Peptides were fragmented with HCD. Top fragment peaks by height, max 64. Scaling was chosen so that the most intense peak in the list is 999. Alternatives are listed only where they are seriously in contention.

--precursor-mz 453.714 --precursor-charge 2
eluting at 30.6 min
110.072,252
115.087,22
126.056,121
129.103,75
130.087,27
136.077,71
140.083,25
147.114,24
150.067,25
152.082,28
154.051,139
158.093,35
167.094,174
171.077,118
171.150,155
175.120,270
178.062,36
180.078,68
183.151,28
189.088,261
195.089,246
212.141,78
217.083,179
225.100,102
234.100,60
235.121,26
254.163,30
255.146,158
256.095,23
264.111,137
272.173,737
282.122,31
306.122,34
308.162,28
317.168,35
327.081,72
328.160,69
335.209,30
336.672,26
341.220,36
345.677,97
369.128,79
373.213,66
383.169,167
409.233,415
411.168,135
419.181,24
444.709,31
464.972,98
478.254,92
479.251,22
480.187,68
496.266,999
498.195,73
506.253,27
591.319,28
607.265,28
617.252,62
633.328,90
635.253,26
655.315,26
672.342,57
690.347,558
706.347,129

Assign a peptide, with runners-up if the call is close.
SEGHSHPR
ID confidence: near certain, 99%

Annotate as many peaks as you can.
y_1 = 175.12; y_2 = 272.17; y_3 = 409.23; y_4 = 496.27; y_5 = 633.33; y_5++ = 317.17; y_6 = 690.35; y_6++ = 345.68; b_2 = 217.08; b_4 = 411.17; b_5 = 498.20; b_6 = 635.25; y_1-NH3 = 158.09; y_2-H2O = 254.16; y_2-NH3 = 255.15; y_4-H2O = 478.25; y_5-H2O++ = 308.16; y_6-H2O = 672.34; y_6-H2O++ = 336.67; b_3-H2O = 256.10; b_5-H2O = 480.19; b_6-H2O = 617.25; a_2 = 189.09; a_4 = 383.17; a_6 = 607.27; prec-H2O++ = 444.71; int GH-CO = 167.09; int GH = 195.09; int HS = 225.10; int HP = 235.12; int GHS-H2O = 264.11; int GHS = 282.12; int GHSH = 419.18; H immonium = 110.07

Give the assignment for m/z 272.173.
Peak at m/z 272.173, assigned y_2: the last 2 residues (PR), charge 1+.

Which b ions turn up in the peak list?
b2, b4, b5 and b6.